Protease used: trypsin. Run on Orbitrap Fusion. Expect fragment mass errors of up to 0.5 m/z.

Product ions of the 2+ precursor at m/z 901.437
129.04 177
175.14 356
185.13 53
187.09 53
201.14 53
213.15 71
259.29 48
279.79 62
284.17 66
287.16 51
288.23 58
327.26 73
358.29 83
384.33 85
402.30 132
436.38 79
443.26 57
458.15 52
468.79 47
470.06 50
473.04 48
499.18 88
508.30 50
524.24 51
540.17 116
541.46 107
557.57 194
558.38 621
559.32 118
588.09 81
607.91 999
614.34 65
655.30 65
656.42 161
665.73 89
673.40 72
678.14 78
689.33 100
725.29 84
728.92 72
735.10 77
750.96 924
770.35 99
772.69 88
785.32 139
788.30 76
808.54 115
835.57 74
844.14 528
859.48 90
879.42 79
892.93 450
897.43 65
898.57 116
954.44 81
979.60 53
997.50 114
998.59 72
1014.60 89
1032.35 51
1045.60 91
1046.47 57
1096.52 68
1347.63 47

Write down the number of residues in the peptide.
Residues: 17.

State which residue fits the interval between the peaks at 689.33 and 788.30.
For a gap of 98.97, the match is valine (V), with residue mass 99.07.

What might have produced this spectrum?
* DADGNDTVVLEDGGIRR 0.99

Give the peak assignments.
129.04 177 ?
175.14 356 y(1)
185.13 53 ?
187.09 53 b(2)
201.14 53 ?
213.15 71 ?
259.29 48 ?
279.79 62 ?
284.17 66 b(3)-H2O
287.16 51 ?
288.23 58 ?
327.26 73 ?
358.29 83 ?
384.33 85 ?
402.30 132 ?
436.38 79 ?
443.26 57 ?
458.15 52 ?
468.79 47 ?
470.06 50 ?
473.04 48 b(5)
499.18 88 ?
508.30 50 ?
524.24 51 ?
540.17 116 ?
541.46 107 y(5)-NH3
557.57 194 y(10) 2+
558.38 621 y(5)
559.32 118 y(5) M+1
588.09 81 b(6)
607.91 999 y(11) 2+
614.34 65 ?
655.30 65 y(6)-H2O
656.42 161 y(6)-NH3 or y(12)-H2O 2+
665.73 89 y(12) 2+
673.40 72 y(6)
678.14 78 ?
689.33 100 b(7)
725.29 84 ?
728.92 72 ?
735.10 77 ?
750.96 924 y(14) 2+
770.35 99 b(8)-H2O
772.69 88 ?
785.32 139 y(7)-NH3
788.30 76 b(8)
808.54 115 y(15) 2+
835.57 74 ?
844.14 528 y(16) 2+
859.48 90 a(9)
879.42 79 ?
892.93 450 p-H2O 2+
897.43 65 y(8)-H2O
898.57 116 y(8)-NH3
954.44 81 ?
979.60 53 ?
997.50 114 y(9)-NH3
998.59 72 y(9)-NH3 M+1
1014.60 89 y(9)
1032.35 51 ?
1045.60 91 ?
1046.47 57 ?
1096.52 68 y(10)-NH3
1347.63 47 ?

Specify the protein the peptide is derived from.
Acyl-CoA dehydrogenase (MSMEG_5199, A0R2Q7), residues 198 to 214.